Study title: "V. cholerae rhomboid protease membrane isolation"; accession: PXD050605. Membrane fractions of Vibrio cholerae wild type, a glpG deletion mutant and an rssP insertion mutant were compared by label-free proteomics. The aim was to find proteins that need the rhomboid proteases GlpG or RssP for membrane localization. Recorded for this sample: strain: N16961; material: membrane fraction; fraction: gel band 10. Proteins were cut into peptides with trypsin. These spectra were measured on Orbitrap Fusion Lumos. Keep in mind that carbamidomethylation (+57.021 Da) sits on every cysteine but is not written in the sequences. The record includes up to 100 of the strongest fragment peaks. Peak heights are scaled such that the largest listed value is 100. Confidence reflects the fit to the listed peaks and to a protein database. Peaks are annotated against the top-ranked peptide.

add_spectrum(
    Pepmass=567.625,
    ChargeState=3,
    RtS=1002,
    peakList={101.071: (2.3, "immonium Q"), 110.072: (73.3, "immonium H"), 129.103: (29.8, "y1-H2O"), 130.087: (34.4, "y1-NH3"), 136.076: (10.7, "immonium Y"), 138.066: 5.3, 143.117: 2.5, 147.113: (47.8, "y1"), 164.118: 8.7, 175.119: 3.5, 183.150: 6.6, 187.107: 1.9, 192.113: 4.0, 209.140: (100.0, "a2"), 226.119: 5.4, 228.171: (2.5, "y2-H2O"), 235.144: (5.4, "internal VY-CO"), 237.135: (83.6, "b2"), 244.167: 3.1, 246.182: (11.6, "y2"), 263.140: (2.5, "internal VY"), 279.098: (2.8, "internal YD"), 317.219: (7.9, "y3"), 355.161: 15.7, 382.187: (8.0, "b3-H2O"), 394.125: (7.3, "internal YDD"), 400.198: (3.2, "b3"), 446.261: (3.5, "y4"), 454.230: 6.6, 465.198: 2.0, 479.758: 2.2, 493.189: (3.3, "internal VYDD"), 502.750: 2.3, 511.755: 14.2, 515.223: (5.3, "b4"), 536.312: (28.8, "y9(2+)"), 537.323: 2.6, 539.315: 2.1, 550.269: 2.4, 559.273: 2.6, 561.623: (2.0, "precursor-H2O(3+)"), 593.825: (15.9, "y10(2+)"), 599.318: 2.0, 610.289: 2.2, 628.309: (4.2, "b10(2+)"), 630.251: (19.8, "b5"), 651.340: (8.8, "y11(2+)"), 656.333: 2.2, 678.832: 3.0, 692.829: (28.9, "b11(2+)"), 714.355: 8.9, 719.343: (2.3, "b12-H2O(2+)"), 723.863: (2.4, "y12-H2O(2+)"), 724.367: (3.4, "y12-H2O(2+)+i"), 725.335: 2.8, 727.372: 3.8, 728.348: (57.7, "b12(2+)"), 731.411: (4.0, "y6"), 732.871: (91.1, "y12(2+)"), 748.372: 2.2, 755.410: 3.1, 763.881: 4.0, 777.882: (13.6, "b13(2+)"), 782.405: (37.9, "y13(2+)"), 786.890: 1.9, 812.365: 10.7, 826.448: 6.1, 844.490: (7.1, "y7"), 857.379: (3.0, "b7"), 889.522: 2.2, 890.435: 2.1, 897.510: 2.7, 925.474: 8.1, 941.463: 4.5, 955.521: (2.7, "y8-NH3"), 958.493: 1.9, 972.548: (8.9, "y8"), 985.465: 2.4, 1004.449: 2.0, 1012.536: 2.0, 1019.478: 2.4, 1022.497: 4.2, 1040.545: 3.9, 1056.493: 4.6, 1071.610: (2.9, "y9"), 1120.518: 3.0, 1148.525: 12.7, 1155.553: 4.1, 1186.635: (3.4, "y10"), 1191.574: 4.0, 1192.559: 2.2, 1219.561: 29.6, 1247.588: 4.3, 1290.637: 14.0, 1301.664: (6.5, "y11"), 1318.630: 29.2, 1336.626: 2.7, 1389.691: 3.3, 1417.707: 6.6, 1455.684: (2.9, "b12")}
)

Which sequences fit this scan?
HVYDDVQLREEAVK
Chance of being right: 0.99

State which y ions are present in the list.
y1, y2, y3, y4, y6, y7, y8, y9, y10, y11, y12 and y13.

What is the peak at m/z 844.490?
The signal at m/z 844.490 corresponds to y7, namely the last 7 residues (LREEAVK), charge 1+.